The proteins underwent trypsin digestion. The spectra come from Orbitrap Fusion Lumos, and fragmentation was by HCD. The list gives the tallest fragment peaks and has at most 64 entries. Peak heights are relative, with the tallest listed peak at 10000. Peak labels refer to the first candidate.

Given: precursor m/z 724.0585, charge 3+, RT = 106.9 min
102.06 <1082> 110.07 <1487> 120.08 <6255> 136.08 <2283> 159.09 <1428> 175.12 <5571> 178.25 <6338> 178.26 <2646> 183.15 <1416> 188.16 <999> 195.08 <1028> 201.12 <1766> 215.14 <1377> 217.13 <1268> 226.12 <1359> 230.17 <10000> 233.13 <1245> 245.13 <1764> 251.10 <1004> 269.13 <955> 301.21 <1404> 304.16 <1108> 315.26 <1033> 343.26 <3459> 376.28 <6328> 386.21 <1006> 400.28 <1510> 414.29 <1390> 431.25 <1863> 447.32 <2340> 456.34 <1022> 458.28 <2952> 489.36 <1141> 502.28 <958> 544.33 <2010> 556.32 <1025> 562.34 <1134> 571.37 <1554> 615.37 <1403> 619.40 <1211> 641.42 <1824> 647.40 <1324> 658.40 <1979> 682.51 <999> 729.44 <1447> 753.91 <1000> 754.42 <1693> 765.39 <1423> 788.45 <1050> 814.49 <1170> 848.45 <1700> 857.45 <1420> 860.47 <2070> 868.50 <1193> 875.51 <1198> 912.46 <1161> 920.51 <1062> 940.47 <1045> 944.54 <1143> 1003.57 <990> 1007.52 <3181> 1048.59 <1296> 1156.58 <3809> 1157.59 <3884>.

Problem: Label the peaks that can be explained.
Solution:
- 175.12: y1 +R
- 304.16: y2 +E
- 226.12: y3^2+ +F
- 765.39: y6 +TVN
- 912.46: y7 +F
- 1156.58: y9 +PF
- 343.26: b1 +[TMT6plex]-I
- 458.28: b2 +D
- 571.37: b3 +L
- 658.40: b4 +S
- 729.44: b5 +A
- 556.32: b8^2+ +ERP
- 753.91: b11^2+ +FFT
- 860.47: b13^2+ +VN
- 315.26: a1
- 102.06: imm. E
- 120.08: imm. F
- 230.17: cleaved tag
- 754.42: b11^2+ iso1
- 1157.59: y9 iso1

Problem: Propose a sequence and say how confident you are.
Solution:
- [TMT6plex]-IDLSAERPFFTVNFER (almost certain)

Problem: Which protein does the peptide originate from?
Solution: NUDIX hydrolase (Dhaf_0990, B8FYG3), residues 91 to 106.

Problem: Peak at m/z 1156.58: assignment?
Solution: At m/z 1156.58 the ion is y9, which denotes the last 9 residues (PFFTVNFER), charge 1+.

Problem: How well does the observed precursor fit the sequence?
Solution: Theoretical m/z 724.0547; mass error +5.3 ppm.